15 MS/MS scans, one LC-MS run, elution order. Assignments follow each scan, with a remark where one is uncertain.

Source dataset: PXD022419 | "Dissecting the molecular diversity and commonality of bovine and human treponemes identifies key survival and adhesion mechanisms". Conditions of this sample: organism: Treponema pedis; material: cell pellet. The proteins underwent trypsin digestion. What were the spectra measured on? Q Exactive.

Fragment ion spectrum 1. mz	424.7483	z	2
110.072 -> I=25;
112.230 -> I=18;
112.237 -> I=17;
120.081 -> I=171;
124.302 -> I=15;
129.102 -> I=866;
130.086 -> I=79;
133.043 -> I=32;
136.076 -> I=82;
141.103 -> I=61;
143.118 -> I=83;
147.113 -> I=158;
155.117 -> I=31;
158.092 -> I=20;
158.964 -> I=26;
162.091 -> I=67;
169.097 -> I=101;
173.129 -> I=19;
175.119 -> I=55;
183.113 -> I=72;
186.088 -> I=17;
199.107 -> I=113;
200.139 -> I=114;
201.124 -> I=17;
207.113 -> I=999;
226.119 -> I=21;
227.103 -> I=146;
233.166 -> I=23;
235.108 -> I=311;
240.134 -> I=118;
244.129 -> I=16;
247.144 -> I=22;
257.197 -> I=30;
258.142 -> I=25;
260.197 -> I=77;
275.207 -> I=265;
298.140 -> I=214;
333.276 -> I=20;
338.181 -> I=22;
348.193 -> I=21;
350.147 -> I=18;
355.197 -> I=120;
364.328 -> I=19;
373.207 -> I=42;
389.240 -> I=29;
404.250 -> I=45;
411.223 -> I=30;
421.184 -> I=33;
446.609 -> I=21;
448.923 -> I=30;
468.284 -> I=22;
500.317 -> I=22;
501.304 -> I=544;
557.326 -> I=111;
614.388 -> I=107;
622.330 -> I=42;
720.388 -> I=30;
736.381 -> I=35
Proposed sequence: SFIPEKK
How sure: 75%
Other possibilities: something else, probability 25%
Fragment assignments: 120.08 = imm F, 129.10 = y1-18, 130.09 = y1-17, 147.11 = y1, 199.11 = int(PE-28), 207.11 = a2, 227.10 = int(PE), 235.11 = b2, 257.20 = y2-18, 275.21 = y2, 348.19 = b3, 355.20 = int(PEK), 404.25 = y3, 468.28 = int(IPEK), 501.30 = y4, 614.39 = y5

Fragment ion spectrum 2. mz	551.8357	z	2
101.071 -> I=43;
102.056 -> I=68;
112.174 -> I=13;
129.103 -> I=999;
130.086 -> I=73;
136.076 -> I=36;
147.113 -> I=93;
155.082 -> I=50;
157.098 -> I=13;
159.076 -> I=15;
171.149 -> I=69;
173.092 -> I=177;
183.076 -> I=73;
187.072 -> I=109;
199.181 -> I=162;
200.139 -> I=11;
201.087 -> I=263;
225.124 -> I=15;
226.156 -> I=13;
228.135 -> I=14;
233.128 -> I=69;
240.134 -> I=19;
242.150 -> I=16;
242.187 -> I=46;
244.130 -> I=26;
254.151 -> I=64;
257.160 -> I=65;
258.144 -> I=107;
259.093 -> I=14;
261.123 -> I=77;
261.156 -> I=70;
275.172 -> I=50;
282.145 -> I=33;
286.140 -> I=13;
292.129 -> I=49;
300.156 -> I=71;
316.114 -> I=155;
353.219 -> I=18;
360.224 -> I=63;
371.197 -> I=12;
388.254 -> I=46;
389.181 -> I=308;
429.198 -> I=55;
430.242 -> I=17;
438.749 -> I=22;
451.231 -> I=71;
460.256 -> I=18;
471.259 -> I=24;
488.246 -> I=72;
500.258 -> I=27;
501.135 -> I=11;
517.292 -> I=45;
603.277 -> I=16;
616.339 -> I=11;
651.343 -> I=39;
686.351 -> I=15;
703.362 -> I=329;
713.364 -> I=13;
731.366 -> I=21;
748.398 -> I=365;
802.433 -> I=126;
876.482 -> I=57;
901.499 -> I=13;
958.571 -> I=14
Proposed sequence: LLKPYQVNK
How sure: 95%
Share of listed intensity explained: 46%
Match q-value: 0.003
Fragment assignments: 101.07 = imm Q, 129.10 = y1-18, 130.09 = y1-17, 136.08 = imm Y, 147.11 = y1, 199.18 = a2, 244.13 = y2-17, 261.16 = y2, 360.22 = y3, 389.18 = int(PYQ), 430.24 = y7-17^2+, 438.75 = y7^2+, 471.26 = y4-17, 651.34 = y5, 731.37 = y6-17, 748.40 = y6
Probably mixed in: EAVVGEELQK [z=2] - 201.09 = b2, 275.17 = y2, 300.16 = b3, 388.25 = y3, 703.36 = y6, 802.43 = y7, 901.50 = y8

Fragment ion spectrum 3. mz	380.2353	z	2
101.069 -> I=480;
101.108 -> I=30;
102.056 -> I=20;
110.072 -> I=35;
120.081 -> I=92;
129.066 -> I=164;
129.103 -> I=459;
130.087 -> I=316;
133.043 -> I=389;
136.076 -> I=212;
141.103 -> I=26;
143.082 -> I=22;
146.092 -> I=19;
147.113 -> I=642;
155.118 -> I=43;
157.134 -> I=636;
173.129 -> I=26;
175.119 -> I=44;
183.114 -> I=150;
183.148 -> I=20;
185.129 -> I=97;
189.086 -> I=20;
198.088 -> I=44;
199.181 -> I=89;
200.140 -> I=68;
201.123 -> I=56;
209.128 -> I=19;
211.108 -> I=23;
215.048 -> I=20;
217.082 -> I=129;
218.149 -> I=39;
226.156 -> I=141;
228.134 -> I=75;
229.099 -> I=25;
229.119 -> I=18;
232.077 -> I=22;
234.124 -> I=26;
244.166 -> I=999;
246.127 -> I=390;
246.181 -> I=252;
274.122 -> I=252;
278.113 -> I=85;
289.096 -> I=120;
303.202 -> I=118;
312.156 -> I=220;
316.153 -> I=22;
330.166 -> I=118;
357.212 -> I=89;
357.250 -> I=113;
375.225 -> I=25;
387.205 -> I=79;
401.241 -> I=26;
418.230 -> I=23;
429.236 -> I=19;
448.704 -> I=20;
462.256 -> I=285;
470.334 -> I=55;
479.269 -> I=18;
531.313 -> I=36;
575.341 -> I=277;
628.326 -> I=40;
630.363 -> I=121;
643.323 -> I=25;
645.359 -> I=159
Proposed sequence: ALISEVK
How sure: 85%
Other possibilities: something else, probability 15%
Share of listed intensity explained: 40%
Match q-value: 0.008
Fragment assignments: 101.11 = imm K, 102.06 = imm E, 129.10 = y1-18, 130.09 = y1-17, 147.11 = y1, 157.13 = a2, 185.13 = b2, 246.18 = y2, 312.16 = int(ISE-18), 316.15 = int(SEV), 330.17 = int(ISE), 357.21 = y3-18, 375.23 = y3, 429.24 = int(ISEV), 462.26 = y4, 575.34 = y5
Probably mixed in: GAC[Carbamidomethyl]LLPK [z=2] - 129.07 = b2, 244.17 = y2, 289.10 = b3, 357.25 = y3, 470.33 = y4, 630.36 = y5

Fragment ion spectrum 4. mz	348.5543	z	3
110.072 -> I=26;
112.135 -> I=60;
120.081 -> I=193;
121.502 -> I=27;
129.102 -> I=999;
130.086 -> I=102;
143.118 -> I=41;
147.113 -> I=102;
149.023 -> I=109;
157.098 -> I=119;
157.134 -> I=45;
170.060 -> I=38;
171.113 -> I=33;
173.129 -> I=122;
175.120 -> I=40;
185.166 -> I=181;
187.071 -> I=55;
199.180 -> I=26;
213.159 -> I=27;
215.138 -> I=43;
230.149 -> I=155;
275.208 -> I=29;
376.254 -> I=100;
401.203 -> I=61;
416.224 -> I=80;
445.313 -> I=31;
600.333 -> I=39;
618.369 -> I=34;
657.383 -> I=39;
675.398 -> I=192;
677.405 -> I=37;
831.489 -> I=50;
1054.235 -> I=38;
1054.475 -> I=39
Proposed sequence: VLGVGEITKK
How sure: 95%
Share of listed intensity explained: 57%
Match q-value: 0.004
Fragment assignments: 129.10 = y1-18, 130.09 = y1-17, 147.11 = y1, 185.17 = a2, 213.16 = b2, 275.21 = y2, 376.25 = y3, 401.20 = int(GEIT), 657.38 = y6-18, 675.40 = y6, 831.49 = y8

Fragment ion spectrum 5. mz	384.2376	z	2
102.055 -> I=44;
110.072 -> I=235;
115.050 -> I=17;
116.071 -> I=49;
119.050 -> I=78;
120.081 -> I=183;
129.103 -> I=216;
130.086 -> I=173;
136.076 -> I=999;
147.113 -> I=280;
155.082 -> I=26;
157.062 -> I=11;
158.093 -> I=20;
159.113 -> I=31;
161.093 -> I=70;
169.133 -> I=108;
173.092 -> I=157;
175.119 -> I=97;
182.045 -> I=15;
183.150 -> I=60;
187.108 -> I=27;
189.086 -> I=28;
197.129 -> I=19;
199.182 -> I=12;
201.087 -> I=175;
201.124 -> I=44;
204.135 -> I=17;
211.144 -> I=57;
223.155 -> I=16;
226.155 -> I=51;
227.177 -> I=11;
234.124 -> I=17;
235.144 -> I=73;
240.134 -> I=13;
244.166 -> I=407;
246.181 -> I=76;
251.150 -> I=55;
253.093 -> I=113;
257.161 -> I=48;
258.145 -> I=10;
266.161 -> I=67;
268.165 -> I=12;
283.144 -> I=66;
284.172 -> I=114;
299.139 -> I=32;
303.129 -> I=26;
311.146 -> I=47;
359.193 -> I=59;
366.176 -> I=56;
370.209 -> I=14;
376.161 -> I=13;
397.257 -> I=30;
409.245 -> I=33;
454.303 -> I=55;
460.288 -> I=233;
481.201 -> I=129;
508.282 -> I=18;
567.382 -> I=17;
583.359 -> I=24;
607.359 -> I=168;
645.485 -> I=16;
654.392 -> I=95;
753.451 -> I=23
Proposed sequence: AEIPIPK
How sure: 50%
Other possibilities: something else, probability 50%
Fragment assignments: 102.06 = imm E, 129.10 = y1-18, 130.09 = y1-17, 147.11 = y1, 173.09 = a2, 201.09 = b2, 226.16 = y2-18, 244.17 = y2, 454.30 = y4, 567.38 = y5
Probably mixed in: TSNPVASVLHK [z=3] - 189.09 = b2, 284.17 = y2, 303.13 = b3, 397.26 = y3, 583.36 = y5, 654.39 = y6

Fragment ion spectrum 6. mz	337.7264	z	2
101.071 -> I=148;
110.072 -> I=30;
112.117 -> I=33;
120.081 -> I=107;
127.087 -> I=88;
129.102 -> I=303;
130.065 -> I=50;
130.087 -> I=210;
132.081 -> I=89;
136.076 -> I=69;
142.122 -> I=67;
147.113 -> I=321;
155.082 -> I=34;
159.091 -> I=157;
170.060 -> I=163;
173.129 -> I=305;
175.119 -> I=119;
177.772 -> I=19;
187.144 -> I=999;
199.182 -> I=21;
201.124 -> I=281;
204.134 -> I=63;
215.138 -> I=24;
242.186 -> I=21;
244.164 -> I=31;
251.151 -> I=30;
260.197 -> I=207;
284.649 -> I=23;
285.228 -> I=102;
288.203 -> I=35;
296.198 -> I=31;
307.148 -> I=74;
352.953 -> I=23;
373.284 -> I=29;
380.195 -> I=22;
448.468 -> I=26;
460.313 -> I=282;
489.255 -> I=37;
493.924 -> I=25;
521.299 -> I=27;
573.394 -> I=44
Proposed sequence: no reliable match

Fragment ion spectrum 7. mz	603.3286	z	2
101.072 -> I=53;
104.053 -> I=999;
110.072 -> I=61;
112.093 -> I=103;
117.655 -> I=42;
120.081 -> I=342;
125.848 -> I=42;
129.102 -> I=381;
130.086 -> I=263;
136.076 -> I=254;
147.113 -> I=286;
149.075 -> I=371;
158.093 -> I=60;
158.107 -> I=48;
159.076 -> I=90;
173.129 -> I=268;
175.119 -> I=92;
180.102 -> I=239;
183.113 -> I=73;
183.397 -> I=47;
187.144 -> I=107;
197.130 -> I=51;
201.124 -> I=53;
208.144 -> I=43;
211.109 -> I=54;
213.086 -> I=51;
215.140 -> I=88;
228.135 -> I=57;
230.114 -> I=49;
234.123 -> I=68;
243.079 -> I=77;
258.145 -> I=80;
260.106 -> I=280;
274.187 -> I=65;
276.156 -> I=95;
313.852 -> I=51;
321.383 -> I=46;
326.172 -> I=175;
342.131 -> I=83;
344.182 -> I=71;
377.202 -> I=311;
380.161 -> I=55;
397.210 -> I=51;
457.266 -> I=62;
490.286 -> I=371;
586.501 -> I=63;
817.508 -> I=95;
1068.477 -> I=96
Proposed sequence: MQETLILTEK
How sure: 90%
Share of listed intensity explained: 56%
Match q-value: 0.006
Fragment assignments: 101.07 = imm Q, 104.05 = imm M, 129.10 = y1-18, 130.09 = y1-17, 147.11 = y1, 187.14 = int(TL-28), 197.13 = int(TL-18), 215.14 = int(TL), 243.08 = b2-17, 258.15 = y2-18, 260.11 = b2, 276.16 = y2, 326.17 = int(ETL-18), 344.18 = int(ETL), 377.20 = y3, 457.27 = int(ETLI), 490.29 = y4, 817.51 = y7

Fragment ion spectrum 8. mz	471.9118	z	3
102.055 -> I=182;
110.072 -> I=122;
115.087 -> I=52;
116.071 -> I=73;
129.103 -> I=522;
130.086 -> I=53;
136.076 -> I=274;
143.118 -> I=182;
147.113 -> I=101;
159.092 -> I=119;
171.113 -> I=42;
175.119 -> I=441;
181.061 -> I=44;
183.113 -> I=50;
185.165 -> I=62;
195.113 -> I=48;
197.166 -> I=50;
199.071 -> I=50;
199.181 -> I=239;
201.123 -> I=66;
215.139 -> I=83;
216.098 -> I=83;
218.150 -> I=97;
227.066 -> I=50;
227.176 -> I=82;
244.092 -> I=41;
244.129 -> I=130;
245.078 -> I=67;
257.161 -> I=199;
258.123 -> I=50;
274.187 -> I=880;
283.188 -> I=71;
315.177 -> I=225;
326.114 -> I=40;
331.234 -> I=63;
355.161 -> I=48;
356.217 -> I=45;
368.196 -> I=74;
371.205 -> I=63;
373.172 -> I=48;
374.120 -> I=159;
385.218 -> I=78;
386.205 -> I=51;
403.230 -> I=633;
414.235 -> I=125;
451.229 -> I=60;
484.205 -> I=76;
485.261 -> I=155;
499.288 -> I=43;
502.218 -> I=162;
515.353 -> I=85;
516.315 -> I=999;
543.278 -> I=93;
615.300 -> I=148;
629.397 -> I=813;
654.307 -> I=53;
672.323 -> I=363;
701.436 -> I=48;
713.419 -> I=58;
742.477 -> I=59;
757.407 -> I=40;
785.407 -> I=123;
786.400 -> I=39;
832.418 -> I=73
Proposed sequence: unassigned
Some peaks fit a peptide that may have been co-isolated: GIKDEEILIEVR [z=3] - 171.11 = b2, 175.12 = y1, 274.19 = y2, 403.23 = y3, 414.24 = b4, 516.32 = y4, 543.28 = b5, 629.40 = y5, 672.32 = b6, 742.48 = y6, 785.41 = b7

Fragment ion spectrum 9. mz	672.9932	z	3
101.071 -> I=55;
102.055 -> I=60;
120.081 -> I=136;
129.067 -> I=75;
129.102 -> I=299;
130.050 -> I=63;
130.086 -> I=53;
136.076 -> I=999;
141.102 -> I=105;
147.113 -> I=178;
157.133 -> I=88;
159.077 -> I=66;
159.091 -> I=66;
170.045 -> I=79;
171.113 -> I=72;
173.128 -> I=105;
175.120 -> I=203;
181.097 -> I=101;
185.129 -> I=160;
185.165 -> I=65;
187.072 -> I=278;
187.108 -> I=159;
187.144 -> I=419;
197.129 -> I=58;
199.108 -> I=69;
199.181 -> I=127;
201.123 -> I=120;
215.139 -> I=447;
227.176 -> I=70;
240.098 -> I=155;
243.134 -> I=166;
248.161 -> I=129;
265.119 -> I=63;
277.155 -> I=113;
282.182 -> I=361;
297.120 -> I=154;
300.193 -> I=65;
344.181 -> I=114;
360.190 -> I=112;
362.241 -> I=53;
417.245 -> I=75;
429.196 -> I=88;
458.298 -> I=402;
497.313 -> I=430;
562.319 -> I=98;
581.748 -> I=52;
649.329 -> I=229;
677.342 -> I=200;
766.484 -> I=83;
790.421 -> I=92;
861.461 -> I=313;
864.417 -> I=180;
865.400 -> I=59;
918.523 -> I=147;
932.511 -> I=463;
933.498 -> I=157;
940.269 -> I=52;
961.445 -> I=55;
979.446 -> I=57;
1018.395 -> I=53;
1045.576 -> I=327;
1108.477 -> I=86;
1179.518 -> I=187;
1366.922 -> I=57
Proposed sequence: none found
Some peaks fit a peptide that may have been co-isolated: VSILAAIDEASKK [z=2] - 147.11 = y1, 187.11 = b2, 300.19 = b3, 362.24 = y3, 562.32 = y5, 677.34 = y6, 932.51 = y9

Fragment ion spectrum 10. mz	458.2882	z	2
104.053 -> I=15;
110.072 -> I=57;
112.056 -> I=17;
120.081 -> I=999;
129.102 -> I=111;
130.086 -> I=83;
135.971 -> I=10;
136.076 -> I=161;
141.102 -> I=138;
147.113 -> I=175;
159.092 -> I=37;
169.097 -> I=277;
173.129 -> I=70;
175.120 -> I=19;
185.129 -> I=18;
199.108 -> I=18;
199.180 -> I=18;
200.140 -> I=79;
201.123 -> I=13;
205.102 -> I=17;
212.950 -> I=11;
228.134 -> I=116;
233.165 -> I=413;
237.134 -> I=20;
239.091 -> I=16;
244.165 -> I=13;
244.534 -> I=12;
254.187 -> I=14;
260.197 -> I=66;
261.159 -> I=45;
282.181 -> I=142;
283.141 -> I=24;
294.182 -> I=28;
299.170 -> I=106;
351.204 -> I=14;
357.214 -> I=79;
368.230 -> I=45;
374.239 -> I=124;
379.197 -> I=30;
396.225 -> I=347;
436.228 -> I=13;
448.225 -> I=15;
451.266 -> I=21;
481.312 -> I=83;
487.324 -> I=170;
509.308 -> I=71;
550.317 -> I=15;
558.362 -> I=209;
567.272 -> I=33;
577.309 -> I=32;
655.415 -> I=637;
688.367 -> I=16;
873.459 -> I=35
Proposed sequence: LFPAINIK
How sure: 50%
Other possibilities: IFPAINIK, probability 50%
Fragment assignments (top candidate): 120.08 = imm F, 129.10 = y1-18, 130.09 = y1-17, 141.10 = int(PA-28), 147.11 = y1, 169.10 = int(PA), 185.13 = int(AI), 200.14 = int(IN-28), 228.13 = int(IN), 233.17 = a2, 244.17 = y4^2+, 260.20 = y2, 261.16 = b2, 282.18 = int(PAI), 299.17 = int(AIN), 357.21 = y3-17, 374.24 = y3, 396.23 = int(PAIN), 487.32 = y4, 509.31 = int(PAINI), 558.36 = y5, 655.42 = y6

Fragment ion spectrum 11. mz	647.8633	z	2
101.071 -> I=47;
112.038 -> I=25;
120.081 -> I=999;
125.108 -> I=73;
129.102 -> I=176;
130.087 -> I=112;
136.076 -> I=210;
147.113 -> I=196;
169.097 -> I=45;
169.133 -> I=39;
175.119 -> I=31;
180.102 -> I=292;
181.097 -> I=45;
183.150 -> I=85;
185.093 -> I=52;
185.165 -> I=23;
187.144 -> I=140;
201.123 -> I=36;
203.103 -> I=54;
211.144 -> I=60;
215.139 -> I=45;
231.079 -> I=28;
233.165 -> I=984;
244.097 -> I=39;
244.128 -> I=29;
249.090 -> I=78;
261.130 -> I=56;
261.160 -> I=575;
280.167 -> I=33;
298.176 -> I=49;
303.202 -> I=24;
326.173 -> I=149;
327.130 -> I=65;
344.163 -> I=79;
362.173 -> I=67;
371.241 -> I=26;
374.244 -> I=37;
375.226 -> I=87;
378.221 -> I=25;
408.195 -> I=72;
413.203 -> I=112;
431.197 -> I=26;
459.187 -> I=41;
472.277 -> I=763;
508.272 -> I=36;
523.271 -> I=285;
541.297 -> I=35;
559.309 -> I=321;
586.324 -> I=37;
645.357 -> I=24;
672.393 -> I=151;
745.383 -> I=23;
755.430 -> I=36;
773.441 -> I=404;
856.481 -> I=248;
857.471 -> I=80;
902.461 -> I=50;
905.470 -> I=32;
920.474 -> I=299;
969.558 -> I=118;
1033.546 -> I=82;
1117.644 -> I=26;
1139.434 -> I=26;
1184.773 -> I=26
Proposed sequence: unidentified
Some peaks fit a peptide that may have been co-isolated: IFIM[Oxidation]TLSPIDK [z=2] - 147.11 = y1, 261.16 = b2, 374.24 = b3, 375.23 = y3, 472.28 = y4, 559.31 = y5, 672.39 = y6, 773.44 = y7, 920.47 = y8

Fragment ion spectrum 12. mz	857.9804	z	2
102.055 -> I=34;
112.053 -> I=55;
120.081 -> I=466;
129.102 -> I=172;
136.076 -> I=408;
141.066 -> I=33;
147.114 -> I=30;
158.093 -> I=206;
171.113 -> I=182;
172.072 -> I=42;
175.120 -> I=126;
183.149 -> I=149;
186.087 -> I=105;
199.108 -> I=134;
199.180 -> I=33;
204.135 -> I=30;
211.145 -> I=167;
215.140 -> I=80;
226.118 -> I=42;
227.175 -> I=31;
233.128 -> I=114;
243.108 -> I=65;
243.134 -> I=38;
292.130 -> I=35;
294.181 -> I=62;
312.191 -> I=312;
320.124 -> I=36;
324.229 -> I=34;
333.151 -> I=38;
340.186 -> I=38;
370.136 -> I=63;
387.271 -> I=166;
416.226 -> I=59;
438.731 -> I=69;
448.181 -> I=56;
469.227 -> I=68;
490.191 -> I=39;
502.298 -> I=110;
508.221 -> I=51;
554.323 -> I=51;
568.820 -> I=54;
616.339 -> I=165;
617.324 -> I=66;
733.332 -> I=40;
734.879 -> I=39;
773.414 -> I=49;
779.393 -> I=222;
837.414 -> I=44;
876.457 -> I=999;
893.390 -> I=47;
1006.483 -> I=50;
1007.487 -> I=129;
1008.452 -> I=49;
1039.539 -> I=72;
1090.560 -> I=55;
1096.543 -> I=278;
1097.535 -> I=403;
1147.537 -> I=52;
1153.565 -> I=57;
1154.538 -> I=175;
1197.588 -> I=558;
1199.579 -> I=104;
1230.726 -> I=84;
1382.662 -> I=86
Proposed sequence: no confident match
Some peaks fit a peptide that may have been co-isolated: TPLIENKPLEEITGYPYNDVIR [z=3] - 175.12 = y1, 199.11 = b2, 312.19 = b3, 387.27 = y3, 502.30 = y4, 554.32 = b5, 616.34 = y5, 876.46 = y7, 1096.54 = y9, 1197.59 = y10

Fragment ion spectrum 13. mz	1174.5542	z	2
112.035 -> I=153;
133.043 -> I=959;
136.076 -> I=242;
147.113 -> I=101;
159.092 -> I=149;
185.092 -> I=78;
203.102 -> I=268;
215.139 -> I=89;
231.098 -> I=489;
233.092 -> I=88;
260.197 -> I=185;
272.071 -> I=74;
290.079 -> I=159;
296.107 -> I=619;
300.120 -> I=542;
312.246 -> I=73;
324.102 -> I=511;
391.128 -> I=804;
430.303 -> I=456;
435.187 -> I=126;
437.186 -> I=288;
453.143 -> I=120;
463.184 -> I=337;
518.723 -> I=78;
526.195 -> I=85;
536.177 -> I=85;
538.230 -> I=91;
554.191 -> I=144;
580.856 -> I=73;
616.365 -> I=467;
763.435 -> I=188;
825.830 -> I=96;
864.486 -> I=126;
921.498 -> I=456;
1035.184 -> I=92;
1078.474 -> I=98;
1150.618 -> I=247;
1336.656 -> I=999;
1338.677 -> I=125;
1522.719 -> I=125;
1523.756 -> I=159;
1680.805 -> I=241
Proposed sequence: unidentified

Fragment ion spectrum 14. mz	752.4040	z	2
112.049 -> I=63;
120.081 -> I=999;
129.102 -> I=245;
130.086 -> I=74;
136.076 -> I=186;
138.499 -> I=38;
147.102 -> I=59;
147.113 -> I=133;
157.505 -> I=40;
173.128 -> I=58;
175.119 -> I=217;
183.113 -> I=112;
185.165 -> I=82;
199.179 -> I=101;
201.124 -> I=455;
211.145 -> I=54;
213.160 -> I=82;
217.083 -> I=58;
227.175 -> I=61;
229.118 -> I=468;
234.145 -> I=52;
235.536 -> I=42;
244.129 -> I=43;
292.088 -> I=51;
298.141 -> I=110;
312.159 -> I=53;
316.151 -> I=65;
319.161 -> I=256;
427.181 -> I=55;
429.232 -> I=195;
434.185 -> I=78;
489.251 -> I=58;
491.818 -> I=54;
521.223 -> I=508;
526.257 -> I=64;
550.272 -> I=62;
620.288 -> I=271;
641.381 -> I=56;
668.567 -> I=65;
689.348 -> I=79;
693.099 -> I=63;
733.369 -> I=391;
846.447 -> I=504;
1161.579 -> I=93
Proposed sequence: no reliable match
Some peaks fit a peptide that may have been co-isolated: IDIDTVLLVSDGDK [z=2] - 147.11 = y1, 229.12 = b2, 319.16 = y3, 434.19 = y4, 521.22 = y5, 620.29 = y6, 733.37 = y7

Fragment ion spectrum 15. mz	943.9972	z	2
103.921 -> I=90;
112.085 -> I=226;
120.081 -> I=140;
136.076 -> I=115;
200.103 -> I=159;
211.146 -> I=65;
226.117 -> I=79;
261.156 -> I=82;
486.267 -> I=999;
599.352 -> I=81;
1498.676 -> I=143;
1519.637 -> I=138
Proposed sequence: AQTGIDEFLAELLPQNK
How sure: 90%
Share of listed intensity explained: 66%
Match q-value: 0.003
Fragment assignments: 120.08 = imm F, 200.10 = b2, 226.12 = int(PQ), 261.16 = y2, 486.27 = y4, 599.35 = y5